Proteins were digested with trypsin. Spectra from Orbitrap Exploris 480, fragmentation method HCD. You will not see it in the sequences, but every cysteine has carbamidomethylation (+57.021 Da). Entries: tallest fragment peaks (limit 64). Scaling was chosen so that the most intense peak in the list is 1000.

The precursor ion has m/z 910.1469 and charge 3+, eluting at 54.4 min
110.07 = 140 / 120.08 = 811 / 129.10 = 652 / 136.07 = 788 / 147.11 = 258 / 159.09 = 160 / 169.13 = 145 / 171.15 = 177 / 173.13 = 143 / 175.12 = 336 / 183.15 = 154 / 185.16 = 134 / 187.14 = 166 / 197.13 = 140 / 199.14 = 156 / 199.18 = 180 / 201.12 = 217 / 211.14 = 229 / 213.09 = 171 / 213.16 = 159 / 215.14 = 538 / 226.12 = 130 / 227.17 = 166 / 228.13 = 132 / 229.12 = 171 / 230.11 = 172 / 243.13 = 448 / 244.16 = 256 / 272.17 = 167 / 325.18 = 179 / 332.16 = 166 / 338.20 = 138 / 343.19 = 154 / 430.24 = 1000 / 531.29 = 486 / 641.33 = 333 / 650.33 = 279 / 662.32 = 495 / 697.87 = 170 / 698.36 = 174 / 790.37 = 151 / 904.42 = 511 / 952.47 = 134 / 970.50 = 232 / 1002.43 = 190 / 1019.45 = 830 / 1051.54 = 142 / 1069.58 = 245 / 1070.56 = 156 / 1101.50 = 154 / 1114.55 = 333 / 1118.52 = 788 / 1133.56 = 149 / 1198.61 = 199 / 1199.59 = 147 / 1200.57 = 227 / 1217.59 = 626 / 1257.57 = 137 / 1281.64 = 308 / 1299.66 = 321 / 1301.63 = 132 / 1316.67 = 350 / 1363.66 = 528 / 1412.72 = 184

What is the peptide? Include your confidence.
EILEDEKLVETIVVVDNQMTPSAR
Probability: 90%

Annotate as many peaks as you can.
| m/z | ion |
|---|---|
| 175.12 | y_1 |
| 430.24 | y_4 |
| 531.29 | y_5 |
| 662.32 | y_6 |
| 790.37 | y_7 |
| 904.42 | y_8 |
| 1019.45 | y_9 |
| 1118.52 | y_10 |
| 1217.59 | y_11 |
| 1316.67 | y_12 |
| 243.13 | b_2 |
| 970.50 | b_8 |
| 1069.58 | b_9 |
| 1198.61 | b_10 |
| 1299.66 | b_11 |
| 650.33 | b_11^2 |
| 1002.43 | y_9-17 |
| 1101.50 | y_10-17 |
| 1199.59 | y_11-18 |
| 1200.57 | y_11-17 |
| 1412.72 | y_13-17 |
| 338.20 | b_3-18 |
| 1281.64 | b_11-18 |
| 641.33 | b_11-18^2 |
| 697.87 | b_12-18^2 |
| 698.36 | b_12-17^2 |
| 215.14 | a_2 |
| 171.15 | int VV-28 |
| 185.16 | int LV-28 |
| 199.14 | int VV |
| 199.18 | int IL-28 |
| 201.12 | int VE-28 |
| 213.16 | int LV |
| 227.17 | int IL |
| 229.12 | int VE |

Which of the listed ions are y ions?
y1, y4, y5, y6, y7, y8, y9, y10, y11 and y12.